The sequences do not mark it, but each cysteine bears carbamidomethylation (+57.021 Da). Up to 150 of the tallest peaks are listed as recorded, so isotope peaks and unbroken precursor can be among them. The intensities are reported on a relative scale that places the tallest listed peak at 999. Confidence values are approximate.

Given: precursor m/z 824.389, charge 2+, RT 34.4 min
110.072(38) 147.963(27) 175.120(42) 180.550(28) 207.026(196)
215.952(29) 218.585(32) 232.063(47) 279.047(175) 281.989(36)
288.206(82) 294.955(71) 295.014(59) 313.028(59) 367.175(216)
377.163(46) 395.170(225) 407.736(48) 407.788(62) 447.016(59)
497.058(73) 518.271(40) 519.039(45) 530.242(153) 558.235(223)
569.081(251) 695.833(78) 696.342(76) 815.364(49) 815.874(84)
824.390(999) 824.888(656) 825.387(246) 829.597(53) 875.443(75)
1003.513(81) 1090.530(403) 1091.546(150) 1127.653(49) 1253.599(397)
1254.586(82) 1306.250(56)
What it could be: {"AADHYSQQMAQQ(+0.98)LR": 0.50, "AADHYSQQMAQ(+0.98)QLR": 0.25, "AADHYSQQ(+0.98)MAQQLR": 0.20}
Too few site-determining ions to place the modification firmly.
Source protein: Guanylate-binding protein 4 (GBP4, Q96PP9)
Residues: 345-358
Measured neutral mass: 1646.763 Da
Explained peaks (top candidate):
immonium H 110.07
y1 175.12
y2 288.21
a4 367.18
b4-H2O 377.16
b4 395.17
a5 530.24
b5 558.24
y11^2 695.83
parent-NH3^2 815.87
parent^2 824.39
parent^2 isotope 824.89
parent^2 2nd isotope 825.39
y7 875.44
y8 1003.51
y9 1090.53
y10 1253.60

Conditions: Sample source (organism): Homo sapiens. The digestion used trypsin. Fragmentation was carried out by HCD.